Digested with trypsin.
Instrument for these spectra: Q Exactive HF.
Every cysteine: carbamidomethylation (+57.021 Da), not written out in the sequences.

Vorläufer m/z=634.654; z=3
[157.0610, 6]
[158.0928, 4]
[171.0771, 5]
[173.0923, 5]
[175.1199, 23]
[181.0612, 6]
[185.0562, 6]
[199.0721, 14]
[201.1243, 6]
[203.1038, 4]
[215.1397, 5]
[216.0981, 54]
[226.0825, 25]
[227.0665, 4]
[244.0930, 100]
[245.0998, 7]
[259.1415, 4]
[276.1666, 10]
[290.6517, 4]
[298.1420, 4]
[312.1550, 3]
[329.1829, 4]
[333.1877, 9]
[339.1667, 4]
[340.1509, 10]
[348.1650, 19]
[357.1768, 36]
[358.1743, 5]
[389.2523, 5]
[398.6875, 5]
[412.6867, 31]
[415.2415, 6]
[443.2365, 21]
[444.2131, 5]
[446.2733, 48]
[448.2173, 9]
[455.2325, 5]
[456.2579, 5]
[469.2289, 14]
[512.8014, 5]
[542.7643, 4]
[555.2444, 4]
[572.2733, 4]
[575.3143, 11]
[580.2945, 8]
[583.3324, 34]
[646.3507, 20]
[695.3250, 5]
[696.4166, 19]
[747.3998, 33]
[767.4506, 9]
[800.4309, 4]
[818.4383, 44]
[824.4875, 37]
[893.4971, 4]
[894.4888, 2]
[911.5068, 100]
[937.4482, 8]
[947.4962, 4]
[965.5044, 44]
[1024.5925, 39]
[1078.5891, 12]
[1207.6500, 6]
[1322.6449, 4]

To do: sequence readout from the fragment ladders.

The precursor m/z of 634.654 at charge 3+ translates to a neutral mass of 1900.940 Da.

From a start of water plus a proton (19.018), the y ions read from the C-terminal end:
y1 175.1199: +156.1021 = R
y2 276.1666: +101.0467 = T
y3 389.2523: +113.0857 = L/I
y4 446.2733: +57.0210 = G
y5 575.3143: +129.0410 = E
y6 646.3507: +71.0364 = A
y7 747.3998: +101.0491 = T
y8 818.4383: +71.0385 = A
y9 965.5044: +147.0661 = F
y10 1078.5891: +113.0847 = L/I
Mass difference, last y ion to MH+: 823.36 = residues not identified by this step

b ladder, starting at 1.007 for a proton, read from the N-terminus:
b 443.2365: +442.2292 = residues not identified by this step
b 580.2945: +137.0580 = H
b 695.3250: +115.0305 = D
b 937.4482: +242.1232 = perhaps E + L/I, or K + N (order unknown)

b 695.3250 plus y 1078.5891 differs from the neutral mass plus two protons by 129.04 = E

Sequence with mass gaps: [gap 442.2292]HDELFATAEGLTR. I and L are not distinguished.

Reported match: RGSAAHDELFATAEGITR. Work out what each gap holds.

RGSAA accounts for the 442.2292 gap (calc. 442.229).
Calculated mass 1900.939 Da; observed 1900.940 Da.

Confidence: 0.99
Ions assigned: y1 = 175.1199 | y2 = 276.1666 | y3 = 389.2523 | y4 = 446.2733 | y5 = 575.3143 | y6 = 646.3507 | y7 = 747.3998 | y8 = 818.4383 | y9 = 965.5044 | y10 = 1078.5891 | b5 = 443.2365 | b6 = 580.2945 | b6 2+ = 290.6517 | b7 = 695.3250 | b7 2+ = 348.1650 | b8 2+ = 412.6867 | b9 = 937.4482 | b9 2+ = 469.2289 | b10 2+ = 542.7643 | y1-NH3 = 158.0928 | y2-NH3 = 259.1415 | y8-H2O = 800.4309 | y9-H2O = 947.4962 | a5 = 415.2415 | int(GSA) = 216.0981